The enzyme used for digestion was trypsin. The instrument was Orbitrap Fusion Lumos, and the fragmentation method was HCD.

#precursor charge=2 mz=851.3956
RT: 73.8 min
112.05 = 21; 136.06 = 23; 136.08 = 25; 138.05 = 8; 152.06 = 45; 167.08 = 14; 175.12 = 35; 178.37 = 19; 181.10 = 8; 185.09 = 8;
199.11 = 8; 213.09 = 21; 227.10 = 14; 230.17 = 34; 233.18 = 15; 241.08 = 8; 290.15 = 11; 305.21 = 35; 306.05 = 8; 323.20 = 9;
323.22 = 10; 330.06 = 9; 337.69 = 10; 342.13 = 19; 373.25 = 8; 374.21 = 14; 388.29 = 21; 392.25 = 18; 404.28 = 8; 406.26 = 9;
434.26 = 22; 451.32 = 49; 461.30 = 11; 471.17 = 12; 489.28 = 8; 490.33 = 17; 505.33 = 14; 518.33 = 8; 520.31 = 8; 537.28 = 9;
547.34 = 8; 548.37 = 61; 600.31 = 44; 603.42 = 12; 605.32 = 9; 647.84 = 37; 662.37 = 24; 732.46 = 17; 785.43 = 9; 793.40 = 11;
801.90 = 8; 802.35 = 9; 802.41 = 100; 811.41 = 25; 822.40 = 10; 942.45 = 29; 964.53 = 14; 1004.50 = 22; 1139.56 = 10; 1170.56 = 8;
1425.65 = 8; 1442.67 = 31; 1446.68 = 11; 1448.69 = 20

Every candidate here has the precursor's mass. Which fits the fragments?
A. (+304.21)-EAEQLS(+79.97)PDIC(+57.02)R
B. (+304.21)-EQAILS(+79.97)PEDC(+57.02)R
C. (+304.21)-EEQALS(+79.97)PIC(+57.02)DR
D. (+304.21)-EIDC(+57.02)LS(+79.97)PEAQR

D, namely (+304.21)-EIDC(+57.02)LS(+79.97)PEAQR.

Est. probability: 0.99
Assigned peaks: y1 175.12, cleaved tag 305.21, y3 374.21, a1 406.26, b1 434.26, b2 547.34, y5 600.31, b3 662.37, p-H3PO4^2 802.41, b4 822.40, y8-H3PO4 942.45, b6-H3PO4 1004.50, y10-H3PO4 1170.56